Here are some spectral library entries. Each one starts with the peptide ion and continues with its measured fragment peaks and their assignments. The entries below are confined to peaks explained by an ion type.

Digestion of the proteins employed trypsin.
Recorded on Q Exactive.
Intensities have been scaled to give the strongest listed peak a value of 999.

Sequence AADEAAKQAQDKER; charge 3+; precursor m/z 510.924
[102.056, 68] <E immonium>
[115.087, 999] <a2>
[143.082, 466] <b2>
[175.119, 361] <y1>
[187.071, 124] <int(AD)>
[200.103, 98] <int(QA)>
[200.139, 135] <int(AK)>
[217.082, 83] <int(DE-CO)>
[245.077, 365] <int(DE)>
[258.109, 99] <b3>
[316.116, 112] <int(ADE)>
[432.257, 292] <y3>
[501.767, 134] <y8²⁺>
[572.812, 120] <y10²⁺>
[675.345, 193] <y5>
[694.844, 135] <y12²⁺>
[746.379, 668] <y6>
[857.410, 107] <y7-NH3>
[874.438, 230] <y7>
[1002.534, 108] <y8>
Chance of being right: 0.99

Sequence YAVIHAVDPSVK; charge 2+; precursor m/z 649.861
[110.072, 497] <H immonium>
[129.103, 316] <y1-H2O>
[130.087, 254] <y1-NH3>
[136.076, 351] <Y immonium>
[147.113, 351] <y1>
[157.097, 30] <int(PS-CO)>
[167.082, 118] <int(PS-H2O)>
[181.109, 79] <int(HA-CO)>
[185.092, 110] <int(PS)>
[207.113, 288] <a2>
[209.104, 249] <int(HA)>
[223.156, 29] <int(IH-CO)>
[228.171, 44] <y2-H2O>
[235.108, 824] <b2>
[246.181, 167] <y2>
[251.150, 129] <int(IH)>
[266.151, 128] <int(PSV-H2O)>
[284.161, 85] <int(PSV)>
[300.120, 29] <int(DPS)>
[308.172, 75] <int(HAV)>
[322.188, 78] <int(IHA)>
[333.214, 129] <y3>
[334.177, 280] <b3>
[350.220, 30] <int(VIH)>
[412.257, 85] <y4-H2O>
[421.255, 55] <int(AVIH)>
[423.199, 513] <int(HAVD)>
[430.268, 999] <y4>
[545.292, 56] <y5>
[584.319, 97] <b5>
[644.358, 36] <y6>
[655.359, 120] <b6>
[715.402, 180] <y7>
[754.415, 74] <b7>
[852.460, 315] <y8>
[869.446, 82] <b8>
Chance of being right: 0.99

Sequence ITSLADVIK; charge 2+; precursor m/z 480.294
[129.102, 466] <y1-H2O>
[130.087, 350] <y1-NH3>
[147.113, 889] <y1>
[187.145, 999] <a2>
[197.129, 426] <b2-H2O>
[215.139, 432] <b2>
[260.198, 837] <y2>
[284.162, 235] <b3-H2O>
[286.141, 286] <int(ADV)>
[300.156, 692] <int(LAD)>
[302.173, 129] <b3>
[359.267, 304] <y3>
[387.188, 840] <int(SLAD)>
[399.225, 128] <int(LADV)>
[474.293, 185] <y4>
[545.332, 401] <y5>
[658.411, 117] <y6>
[745.448, 956] <y7>
[846.497, 313] <y8>
Chance of being right: 0.99